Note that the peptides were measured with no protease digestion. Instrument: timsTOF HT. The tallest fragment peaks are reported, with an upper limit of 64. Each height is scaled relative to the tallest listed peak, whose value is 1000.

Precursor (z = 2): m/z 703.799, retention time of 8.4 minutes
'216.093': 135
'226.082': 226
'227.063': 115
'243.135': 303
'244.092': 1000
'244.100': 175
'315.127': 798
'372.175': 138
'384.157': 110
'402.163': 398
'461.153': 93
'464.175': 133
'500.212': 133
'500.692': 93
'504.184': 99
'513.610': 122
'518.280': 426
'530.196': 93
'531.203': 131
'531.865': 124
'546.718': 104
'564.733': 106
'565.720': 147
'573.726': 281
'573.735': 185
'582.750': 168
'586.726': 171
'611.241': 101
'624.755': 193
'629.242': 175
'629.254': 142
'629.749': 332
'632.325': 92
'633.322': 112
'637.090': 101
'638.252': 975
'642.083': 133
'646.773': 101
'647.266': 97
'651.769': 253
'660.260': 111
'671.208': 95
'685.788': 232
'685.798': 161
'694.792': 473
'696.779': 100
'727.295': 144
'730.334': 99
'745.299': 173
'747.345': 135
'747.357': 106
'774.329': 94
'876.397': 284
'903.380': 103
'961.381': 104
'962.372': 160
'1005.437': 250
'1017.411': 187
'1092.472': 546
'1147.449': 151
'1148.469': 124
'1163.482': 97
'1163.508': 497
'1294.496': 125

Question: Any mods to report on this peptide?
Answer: Negative.

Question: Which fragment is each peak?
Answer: y(4) at 518.28; y(5) +N at 632.33; y(6) +D at 747.36; y(7) +E at 876.40; y(8) +E at 1005.44; y(9) +S at 1092.47; y(10) +A at 1163.51; y(11)^2 +E at 646.77; b(2) +NE at 244.09; b(3) +A at 315.13; b(4) +S at 402.16; b(5) +E at 531.20; b(6) +E at 660.26; b(9) +DNK at 1017.41; b(10)^2 +E at 573.74; b(11)^2 +E at 638.25; y(2)-H2O at 243.14; y(3)-H2O at 372.18; y(6)-NH3 at 730.33; b(2)-H2O at 226.08; b(2)-NH3 at 227.06; b(4)-H2O at 384.16; b(9)-H2O^2 at 500.21; b(9)-NH3^2 at 500.69; b(10)-H2O^2 at 564.73; b(11)-H2O^2 at 629.24; b(11)-NH3^2 at 629.75; precursor-H2O^2 at 694.79; int SEED at 461.15

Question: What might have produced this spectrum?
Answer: NEASEEDNKEEL (prob. 99%)

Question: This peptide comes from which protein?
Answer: Mucin-like protein 2 (Mucl2, P02815), residues 75 to 86.

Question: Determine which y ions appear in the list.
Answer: y4, y5, y6, y7, y8, y9, y10 and y11.